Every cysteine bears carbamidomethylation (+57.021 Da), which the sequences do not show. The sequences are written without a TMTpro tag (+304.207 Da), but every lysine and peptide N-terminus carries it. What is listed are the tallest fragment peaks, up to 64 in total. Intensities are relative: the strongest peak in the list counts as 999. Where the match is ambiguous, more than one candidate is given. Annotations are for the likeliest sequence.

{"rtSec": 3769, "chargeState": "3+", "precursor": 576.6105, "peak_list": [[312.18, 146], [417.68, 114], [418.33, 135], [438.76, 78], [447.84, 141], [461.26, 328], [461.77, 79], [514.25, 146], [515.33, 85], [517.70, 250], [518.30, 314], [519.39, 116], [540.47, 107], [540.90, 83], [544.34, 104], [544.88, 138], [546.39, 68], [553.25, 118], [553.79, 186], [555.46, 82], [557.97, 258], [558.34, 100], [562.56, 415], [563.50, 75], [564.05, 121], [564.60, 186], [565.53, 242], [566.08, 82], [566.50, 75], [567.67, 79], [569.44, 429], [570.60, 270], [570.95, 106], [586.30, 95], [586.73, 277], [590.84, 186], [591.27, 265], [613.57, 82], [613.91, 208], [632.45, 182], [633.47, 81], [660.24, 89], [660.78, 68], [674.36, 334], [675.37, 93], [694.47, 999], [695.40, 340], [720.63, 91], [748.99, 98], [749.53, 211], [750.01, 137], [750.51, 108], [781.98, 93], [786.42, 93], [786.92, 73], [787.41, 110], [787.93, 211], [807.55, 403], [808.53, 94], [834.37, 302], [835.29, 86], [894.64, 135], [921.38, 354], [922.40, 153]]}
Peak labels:
ion	m/z
y2	312.18
y4	514.25
y5	674.36
y6	834.37
y6++	417.68
y7	921.38
y7++	461.26
y8++	517.70
b1	418.33
b3	694.47
b4	807.55
b5	894.64
b5++	447.84
b5-H2O++	438.76
parent-H2O+++	570.95
y5 13C	675.37
b3 13C	695.40
b4 13C	808.53
y6 13C	835.29
y7 13C	922.40
Candidate sequences: {"IFEISCCSDHR": "99%"}
Calculated mass: 1726.8092 Da; Precursor error: +0.3 ppm; Intensity explained: 42%; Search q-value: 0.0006; Measured neutral mass: 1726.810 Da; Residues whose order the peaks leave open: F2-E3, S8-D9, H10-R11

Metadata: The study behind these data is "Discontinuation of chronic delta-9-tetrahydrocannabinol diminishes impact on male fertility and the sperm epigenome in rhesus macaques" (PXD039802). Sample species: Macaca mulatta. Adult male rhesus macaques consumed daily THC edibles with stepwise dose increases, then stopped THC; each animal served as its own control. Seminal fluid was sampled before THC, at moderate and heavy THC doses, and after discontinuation, and compared by TMT quantitative proteomics. Conditions of this sample: run type: fraction series; material: seminal fluid; mixed conditions: pre-THC, moderate THC, heavy THC and post-discontinuation samples plus pooled reference. The protease used was trypsin. The spectra were recorded on Orbitrap Fusion. Low-resolution MS/MS; allow 0.5 m/z on fragment masses.